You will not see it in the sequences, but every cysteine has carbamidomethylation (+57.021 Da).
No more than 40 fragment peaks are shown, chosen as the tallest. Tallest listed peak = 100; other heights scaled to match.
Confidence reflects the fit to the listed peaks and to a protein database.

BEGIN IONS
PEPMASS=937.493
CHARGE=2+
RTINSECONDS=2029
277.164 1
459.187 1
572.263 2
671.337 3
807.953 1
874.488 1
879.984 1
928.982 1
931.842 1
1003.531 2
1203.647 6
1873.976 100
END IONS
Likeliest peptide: DSGQALVTVEEILKDEK (0.90)
Modifications: none | Share of listed intensity explained: 98% | Backbone bonds with an ion: 7 of 16
Assigned peaks: 874.488 is y7, 1003.531 is y8, 1203.647 is y10, 807.953 is y14++, 879.984 is y16++, 459.187 is b5, 572.263 is b6, 671.337 is b7, 928.982 is p-NH3++, 1873.976 is p

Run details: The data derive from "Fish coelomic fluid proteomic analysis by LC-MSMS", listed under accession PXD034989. The sample: organism: Oncorhynchus mykiss. The protease here was trypsin. Acquired on timsTOF Pro.